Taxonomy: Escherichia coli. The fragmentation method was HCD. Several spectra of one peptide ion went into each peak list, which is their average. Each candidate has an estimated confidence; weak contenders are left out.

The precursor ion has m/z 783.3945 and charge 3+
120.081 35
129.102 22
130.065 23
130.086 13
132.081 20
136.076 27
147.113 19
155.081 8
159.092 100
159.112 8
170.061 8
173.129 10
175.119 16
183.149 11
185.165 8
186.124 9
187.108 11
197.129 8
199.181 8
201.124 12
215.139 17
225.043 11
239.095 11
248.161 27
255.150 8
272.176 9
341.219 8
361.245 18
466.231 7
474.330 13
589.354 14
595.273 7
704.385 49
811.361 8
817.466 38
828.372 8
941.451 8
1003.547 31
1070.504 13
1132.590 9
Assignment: M(ox)KTGPLNESELEWLDDILTK (confidence 90%)
PTMs: oxidation on M1
Formula: C103H166N24O36S
Intensity explained: 56%
Bond coverage: 9 of 19
Protein: Uncharacterized protein YecA (yecA, P0AD05)
Protein's organism: Escherichia coli
Residues the ladder does not order: M1-L11
Peak assignments: y1 = 147.113, y2 = 248.161, y3 = 361.245, y4 = 474.330, y5 = 589.354, y6 = 704.385, y7 = 817.466, y8 = 1003.547, y9 = 1132.590, y1-18 = 129.102, y1-17 = 130.086, int GP = 155.081, int LT-18 = 197.129, int LT = 215.139, W immonium = 159.092